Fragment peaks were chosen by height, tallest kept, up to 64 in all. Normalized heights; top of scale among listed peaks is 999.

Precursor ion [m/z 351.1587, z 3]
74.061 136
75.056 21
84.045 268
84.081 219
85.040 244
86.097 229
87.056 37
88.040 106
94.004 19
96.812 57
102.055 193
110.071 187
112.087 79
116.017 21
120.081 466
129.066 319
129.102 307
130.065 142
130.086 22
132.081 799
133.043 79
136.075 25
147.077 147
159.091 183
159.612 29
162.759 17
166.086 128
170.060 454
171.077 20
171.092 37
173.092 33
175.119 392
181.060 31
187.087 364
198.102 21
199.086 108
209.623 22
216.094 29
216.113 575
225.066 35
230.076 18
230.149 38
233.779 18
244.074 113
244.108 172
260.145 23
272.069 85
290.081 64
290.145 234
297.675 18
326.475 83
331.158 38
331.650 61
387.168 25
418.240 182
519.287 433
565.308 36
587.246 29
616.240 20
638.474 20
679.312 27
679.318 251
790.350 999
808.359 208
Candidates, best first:
* GWEC(+57.02)TKDR	almost certain
Modified residues: carbamidomethylation on C4
Molecular formula: C43H66N14O15S
Precursor error: -1.0 ppm
Species: Homo sapiens
Measured neutral mass: 1050.454 Da
Order not fixed by the main ion series: G1-W2
Peak labels: 74.061 -> immonium T, 84.045 -> immonium E-H2O, 84.081 -> immonium K-NH3, 88.040 -> immonium D, 102.055 -> immonium E, 112.087 -> immonium R-NH3, 133.043 -> immonium C(cam), 159.091 -> immonium W, 175.119 -> y1, 209.623 -> y3(2+), 216.113 -> a2, 244.108 -> b2, 260.145 -> y4(2+), 290.145 -> y2, 331.158 -> y5-H2O(2+), 331.650 -> y5-NH3(2+), 418.240 -> y3, 519.287 -> y4, 679.318 -> y5, 790.350 -> y6-H2O, 808.359 -> y6

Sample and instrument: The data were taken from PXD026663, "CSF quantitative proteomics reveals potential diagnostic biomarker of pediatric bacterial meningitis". The sample originates from Homo sapiens. Sample details: material: cerebrospinal fluid. The digesting enzyme was trypsin. The mass spectrometer used for acquisition was Q Exactive. Charge deconvolution was applied to those fragments whose charge was readable.